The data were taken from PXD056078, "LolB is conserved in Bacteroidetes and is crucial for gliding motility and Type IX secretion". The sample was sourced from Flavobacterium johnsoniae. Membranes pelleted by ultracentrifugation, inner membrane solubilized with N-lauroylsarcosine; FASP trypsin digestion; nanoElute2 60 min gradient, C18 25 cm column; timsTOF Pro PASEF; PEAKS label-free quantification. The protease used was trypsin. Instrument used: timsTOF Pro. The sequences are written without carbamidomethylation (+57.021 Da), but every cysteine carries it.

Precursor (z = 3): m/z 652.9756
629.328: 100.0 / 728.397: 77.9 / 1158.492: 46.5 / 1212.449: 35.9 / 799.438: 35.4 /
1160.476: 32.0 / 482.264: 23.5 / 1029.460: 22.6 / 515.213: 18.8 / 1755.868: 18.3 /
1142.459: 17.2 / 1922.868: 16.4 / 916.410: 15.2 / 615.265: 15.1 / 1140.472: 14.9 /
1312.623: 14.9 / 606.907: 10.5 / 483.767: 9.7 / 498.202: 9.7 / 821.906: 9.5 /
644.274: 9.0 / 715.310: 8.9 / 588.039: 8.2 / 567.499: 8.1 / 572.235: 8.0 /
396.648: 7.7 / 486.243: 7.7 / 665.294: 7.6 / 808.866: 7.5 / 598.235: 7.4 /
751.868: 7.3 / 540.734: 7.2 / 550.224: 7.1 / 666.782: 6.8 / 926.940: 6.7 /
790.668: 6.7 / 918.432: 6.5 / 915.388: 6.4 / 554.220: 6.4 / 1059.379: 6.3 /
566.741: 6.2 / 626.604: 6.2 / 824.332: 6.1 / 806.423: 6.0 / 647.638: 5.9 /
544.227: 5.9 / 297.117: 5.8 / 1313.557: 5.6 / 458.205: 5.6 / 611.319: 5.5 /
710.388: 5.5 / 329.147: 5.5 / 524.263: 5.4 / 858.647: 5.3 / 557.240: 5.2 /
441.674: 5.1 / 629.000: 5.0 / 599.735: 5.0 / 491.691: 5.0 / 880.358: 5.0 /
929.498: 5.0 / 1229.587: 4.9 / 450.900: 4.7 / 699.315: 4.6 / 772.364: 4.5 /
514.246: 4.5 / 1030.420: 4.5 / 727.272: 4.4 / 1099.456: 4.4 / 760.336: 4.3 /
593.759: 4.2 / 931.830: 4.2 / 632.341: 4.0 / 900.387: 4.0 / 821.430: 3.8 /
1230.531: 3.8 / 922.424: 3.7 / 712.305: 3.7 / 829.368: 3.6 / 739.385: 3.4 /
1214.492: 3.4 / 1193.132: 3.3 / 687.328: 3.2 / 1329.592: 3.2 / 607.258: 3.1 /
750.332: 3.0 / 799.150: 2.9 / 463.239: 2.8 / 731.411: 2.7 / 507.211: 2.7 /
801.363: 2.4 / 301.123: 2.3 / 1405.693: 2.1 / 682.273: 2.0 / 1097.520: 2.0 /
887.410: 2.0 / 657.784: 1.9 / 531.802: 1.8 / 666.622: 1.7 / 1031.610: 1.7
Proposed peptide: NSNVHYEANEAVFSFTK
Confidence: near certain, 99%
PTMs: none; Elemental formula: C87H125N23O29; Theoretical neutral mass: 1955.9014 Da; From protein: Glycosyl-hydrolase 97 C-terminal, oligomerisation (SAMN05444388_11730, A0A1M5VFI7); Protein's organism: Flavobacterium johnsoniae; Precursor neutral mass: 1955.905 Da; Residues the ladder does not order: N1-S2, N3-Y6, E7-A8, S14-K17
Fragment ions:
mz,ion
482.264,y4
629.328,y5
728.397,y6
799.438,y7
1755.868,y15
715.310,b6
915.388,b8
458.205,b8 2+
515.213,b9 2+
1158.492,b10
615.265,b11 2+
611.319,y5-H2O
710.388,y6-H2O
1140.472,b10-H2O
687.328,a6
887.410,a8
514.246,int NVHY